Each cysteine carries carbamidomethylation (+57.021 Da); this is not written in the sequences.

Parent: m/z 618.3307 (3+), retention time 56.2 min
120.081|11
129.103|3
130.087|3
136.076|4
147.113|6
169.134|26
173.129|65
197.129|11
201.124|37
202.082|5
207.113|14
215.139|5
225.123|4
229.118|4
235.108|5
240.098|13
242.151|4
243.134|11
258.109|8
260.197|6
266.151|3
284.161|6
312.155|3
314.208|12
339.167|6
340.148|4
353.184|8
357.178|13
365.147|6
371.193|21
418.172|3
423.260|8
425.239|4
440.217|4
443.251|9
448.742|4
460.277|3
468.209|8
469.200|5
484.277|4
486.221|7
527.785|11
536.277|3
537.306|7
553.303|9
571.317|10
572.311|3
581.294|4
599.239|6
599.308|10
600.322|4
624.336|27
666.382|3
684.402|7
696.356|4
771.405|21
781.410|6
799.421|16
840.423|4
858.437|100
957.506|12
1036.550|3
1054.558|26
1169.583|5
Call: SIIEQLDPVSFSNYLK (high)
Mods: none
Chemical formula: C85H133N19O27
Calculated monoisotopic mass: 1851.9618 Da
Precursor mass error: +4.6 ppm
Share of listed intensity explained: 87%
Protein: Protein MEMO1 (MEMO1, Q9Y316)
Taxon: Homo sapiens
Observed mass: 1851.970 Da
Order not shown by the fragments: S1-I2, Q5-L6
Fragment ions:
120.081 → imm F
129.103 → y1-H2O
130.087 → y1-NH3
136.076 → imm Y
147.113 → y1
169.134 → internal PV-CO
173.129 → a2
197.129 → internal PV
201.124 → b2
202.082 → internal SN
207.113 → internal SF-CO
215.139 → internal IE-CO
225.123 → internal IE-H2O
229.118 → internal LD
235.108 → internal SF
240.098 → internal EQ-H2O
242.151 → internal QL
243.134 → internal IE
258.109 → internal EQ
260.197 → y2
266.151 → internal PVS-H2O
284.161 → internal PVS
312.155 → internal DPV
314.208 → b3
353.184 → internal IEQ-H2O
357.178 → internal QLD
365.147 → internal SNY
371.193 → internal IEQ
423.260 → y3
425.239 → b4-H2O
443.251 → b4
484.277 → internal IIEQ
486.221 → internal EQLD
527.785 → y9^2
537.306 → y4
553.303 → b5-H2O
624.336 → y5
666.382 → b6-H2O
771.405 → y6
781.410 → b7-H2O
799.421 → b7
840.423 → y7-H2O
858.437 → y7
957.506 → y8
1036.550 → y9-H2O
1054.558 → y9
1169.583 → y10

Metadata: Organism(s): Homo sapiens. Spectra were acquired by HCD fragmentation.